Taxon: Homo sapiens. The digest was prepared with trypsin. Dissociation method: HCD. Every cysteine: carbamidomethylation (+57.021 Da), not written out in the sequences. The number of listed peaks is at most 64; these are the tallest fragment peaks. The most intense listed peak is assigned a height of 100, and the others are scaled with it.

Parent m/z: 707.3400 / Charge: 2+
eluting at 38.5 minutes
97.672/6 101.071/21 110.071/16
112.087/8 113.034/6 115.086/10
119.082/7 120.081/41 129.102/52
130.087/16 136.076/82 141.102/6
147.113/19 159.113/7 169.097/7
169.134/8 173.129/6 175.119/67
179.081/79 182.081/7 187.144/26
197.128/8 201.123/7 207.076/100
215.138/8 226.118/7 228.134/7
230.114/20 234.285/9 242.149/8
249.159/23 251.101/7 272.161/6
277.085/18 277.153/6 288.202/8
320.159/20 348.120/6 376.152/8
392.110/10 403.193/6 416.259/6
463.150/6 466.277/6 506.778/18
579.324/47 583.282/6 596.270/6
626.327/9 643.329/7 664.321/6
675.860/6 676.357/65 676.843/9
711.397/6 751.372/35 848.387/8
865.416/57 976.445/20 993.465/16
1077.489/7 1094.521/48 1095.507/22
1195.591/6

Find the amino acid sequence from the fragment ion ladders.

For precursor m/z 707.3400 and charge 2+: neutral mass 1412.665 Da.

From the C-terminus, the y series, with water plus one proton (19.018) as its origin:
y1 175.119: +156.101 = R
y2 288.202: +113.083 = L/I
y3 416.259: +128.057 = Q
y4 579.324: +163.065 = Y
y6 751.372: +172.048 = perhaps D + G (order unknown)
y7 865.416: +114.044 = N
y8 993.465: +128.049 = Q
y9 1094.521: +101.056 = T
From the last y ion up to MH+: 319.15 = perhaps R + Y (order unknown)

b-ion ladder, read starting at the N-terminus, from a single proton (1.007):
b1 207.076: +206.069 = Y with the terminal +43.01
b2 320.159: +113.083 = L/I

That gives (carb)-YLTQN[gap 172.048]YQLR; these steps do not settle the rest. L stands for leucine or isoleucine, which have the same mass.

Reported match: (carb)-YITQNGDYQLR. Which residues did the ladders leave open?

GD accounts for the 172.048 gap (calc. 172.048).
Its calculated mass is 1412.668 Da, and the precursor gives 1412.665.

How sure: confident
Identified fragments: [(175.119, "y1 +R"), (288.202, "y2 +L"), (416.259, "y3 +Q"), (579.324, "y4 +Y"), (751.372, "y6 +GD"), (865.416, "y7 +N"), (993.465, "y8 +Q"), (1094.521, "y9 +T"), (207.076, "b1 +(carb)-Y"), (320.159, "b2 +I"), (848.387, "y7-NH3"), (976.445, "y8-NH3"), (1077.489, "y9-NH3"), (403.193, "b3-H2O"), (179.081, "a1"), (187.144, "int IT-CO"), (197.128, "int IT-H2O"), (215.138, "int IT"), (230.114, "int TQ"), (242.149, "int QL"), (101.071, "immonium Q"), (112.087, "immonium R-NH3"), (136.076, "immonium Y")]